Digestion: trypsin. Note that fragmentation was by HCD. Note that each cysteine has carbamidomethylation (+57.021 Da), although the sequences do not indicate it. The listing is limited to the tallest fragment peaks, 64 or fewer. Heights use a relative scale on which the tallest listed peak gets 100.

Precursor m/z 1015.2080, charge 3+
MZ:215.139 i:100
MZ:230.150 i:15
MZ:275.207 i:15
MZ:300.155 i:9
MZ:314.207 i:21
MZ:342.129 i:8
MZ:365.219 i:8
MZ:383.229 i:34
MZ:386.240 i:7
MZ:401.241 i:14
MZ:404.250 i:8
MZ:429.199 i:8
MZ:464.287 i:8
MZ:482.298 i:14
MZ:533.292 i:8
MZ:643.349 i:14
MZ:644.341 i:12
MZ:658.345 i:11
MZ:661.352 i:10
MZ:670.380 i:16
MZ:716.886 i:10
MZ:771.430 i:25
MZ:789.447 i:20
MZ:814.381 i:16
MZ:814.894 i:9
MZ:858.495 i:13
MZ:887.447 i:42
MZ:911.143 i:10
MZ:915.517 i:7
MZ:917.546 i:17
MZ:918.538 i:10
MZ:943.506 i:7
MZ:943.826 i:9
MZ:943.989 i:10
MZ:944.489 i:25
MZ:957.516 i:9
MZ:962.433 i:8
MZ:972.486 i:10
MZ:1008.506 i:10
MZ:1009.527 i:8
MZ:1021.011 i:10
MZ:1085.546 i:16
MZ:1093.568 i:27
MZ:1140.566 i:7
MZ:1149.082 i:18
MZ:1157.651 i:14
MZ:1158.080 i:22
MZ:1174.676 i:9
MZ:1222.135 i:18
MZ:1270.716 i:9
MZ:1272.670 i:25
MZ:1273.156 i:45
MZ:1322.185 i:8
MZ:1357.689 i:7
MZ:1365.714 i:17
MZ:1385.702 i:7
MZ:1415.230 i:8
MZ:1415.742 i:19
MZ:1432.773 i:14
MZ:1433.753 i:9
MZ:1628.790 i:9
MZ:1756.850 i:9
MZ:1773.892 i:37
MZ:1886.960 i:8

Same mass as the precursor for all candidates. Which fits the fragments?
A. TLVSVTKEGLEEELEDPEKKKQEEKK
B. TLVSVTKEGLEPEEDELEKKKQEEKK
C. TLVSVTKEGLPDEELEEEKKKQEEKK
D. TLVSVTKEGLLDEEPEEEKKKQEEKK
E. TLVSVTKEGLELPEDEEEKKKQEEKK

E, TLVSVTKEGLELPEDEEEKKKQEEKK.

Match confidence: almost certain
Interpreted peaks: 215.139 -> b2; 230.150 -> int TK; 275.207 -> y2; 300.155 -> int EGL; 314.207 -> b3; 342.129 -> int PED; 383.229 -> b4-H2O; 386.240 -> y3-H2O; 401.241 -> b4; 404.250 -> y3; 429.199 -> int EGLE; 482.298 -> b5-H2O; 533.292 -> y4; 643.349 -> y5-H2O; 661.352 -> y5; 716.886 -> y11^2; 771.430 -> y6-H2O; 789.447 -> y6; 858.495 -> b8; 887.447 -> y14^2; 915.517 -> b9; 917.546 -> y7; 943.826 -> y24^3; 943.989 -> y15^2; 1008.506 -> y16^2; 1009.527 -> precursor-NH3^3; 1093.568 -> y18^2; 1149.082 -> y19-H2O^2; 1157.651 -> b11; 1158.080 -> y19^2; 1174.676 -> y9; 1222.135 -> y20^2; 1270.716 -> b12; 1272.670 -> y21^2; 1322.185 -> y22^2; 1365.714 -> y23^2; 1415.230 -> y24^2; 1415.742 -> y11-NH3; 1432.773 -> y11; 1756.850 -> y14-NH3; 1773.892 -> y14; 1886.960 -> y15